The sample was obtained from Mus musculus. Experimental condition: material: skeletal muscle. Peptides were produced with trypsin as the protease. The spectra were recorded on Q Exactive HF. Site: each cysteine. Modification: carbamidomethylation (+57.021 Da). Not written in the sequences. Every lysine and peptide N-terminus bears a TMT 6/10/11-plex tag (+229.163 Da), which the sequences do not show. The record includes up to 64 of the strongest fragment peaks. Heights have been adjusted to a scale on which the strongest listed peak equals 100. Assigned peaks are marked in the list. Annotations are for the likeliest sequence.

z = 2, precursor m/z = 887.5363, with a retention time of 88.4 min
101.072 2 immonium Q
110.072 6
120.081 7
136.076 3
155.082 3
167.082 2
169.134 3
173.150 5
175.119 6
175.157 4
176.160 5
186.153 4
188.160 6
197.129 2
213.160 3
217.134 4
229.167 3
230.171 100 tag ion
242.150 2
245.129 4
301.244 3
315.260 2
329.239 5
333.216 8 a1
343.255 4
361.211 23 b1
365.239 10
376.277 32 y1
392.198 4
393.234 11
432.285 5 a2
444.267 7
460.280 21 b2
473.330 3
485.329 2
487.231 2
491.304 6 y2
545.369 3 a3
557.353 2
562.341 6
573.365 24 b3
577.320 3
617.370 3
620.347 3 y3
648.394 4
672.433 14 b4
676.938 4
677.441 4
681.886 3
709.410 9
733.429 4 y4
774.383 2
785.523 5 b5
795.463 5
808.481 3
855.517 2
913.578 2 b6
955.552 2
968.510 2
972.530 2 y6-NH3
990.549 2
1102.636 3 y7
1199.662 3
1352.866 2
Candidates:
  MVLVLQQLEDK	0.99
Modified residues: only the fixed ones
Molecular formula: C74[13C]8H142N16[15N]2O22S
Monoisotopic mass: 1773.0476 Da
Precursor mass error: +5.9 ppm
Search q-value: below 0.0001
From protein: Glutathione S-transferase theta-2 (Gstt2, Q61133)
Protein's organism: Mus musculus
Probably mixed in: YPSPFFVFGEK, charge 2, m/z 888.50; its peaks: y3 562.341, b3 577.320, y4 709.410, y5 808.481, y6 955.552, b6 968.510, y8 1199.662